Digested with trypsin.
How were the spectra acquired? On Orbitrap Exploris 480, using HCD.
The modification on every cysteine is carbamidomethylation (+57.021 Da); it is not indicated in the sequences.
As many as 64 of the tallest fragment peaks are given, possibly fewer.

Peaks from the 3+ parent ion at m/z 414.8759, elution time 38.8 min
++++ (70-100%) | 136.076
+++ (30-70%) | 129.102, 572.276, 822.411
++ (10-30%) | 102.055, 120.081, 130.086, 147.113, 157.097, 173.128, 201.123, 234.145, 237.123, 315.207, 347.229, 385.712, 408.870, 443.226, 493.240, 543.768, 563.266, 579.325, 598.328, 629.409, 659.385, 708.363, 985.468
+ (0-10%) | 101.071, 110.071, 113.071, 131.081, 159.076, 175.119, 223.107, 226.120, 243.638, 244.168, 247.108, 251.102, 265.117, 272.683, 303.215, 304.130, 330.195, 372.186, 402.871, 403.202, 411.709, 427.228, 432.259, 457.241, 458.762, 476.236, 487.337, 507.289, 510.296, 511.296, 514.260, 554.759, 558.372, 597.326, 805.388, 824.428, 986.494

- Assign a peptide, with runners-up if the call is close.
  - VGTYNEFREK: 0.99

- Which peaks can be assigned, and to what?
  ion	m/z
E immonium	102.055
F immonium	120.081
a2	129.102
y1-NH3	130.086
internal GT-CO	131.081
Y immonium	136.076
y1	147.113
b2	157.097
internal GT	159.076
internal TY-CO	237.123
internal TY-H2O	247.108
internal TY	265.117
b4-H2O	403.202
precursor-H2O(3+)	408.870
y6(2+)	411.709
y3	432.259
y7(2+)	493.240
y8(2+)	543.768
y9-H2O(2+)	563.266
y9(2+)	572.276
y4	579.325
y5	708.363
y6-NH3	805.388
y6	822.411
y7	985.468
Probable co-eluting peptide: GDKAAAESYLSK/3 at m/z 413.88, with y2 234.145, y3 347.229, b4 372.186, b5 443.226, y4 510.296, b6 514.260, y5 597.326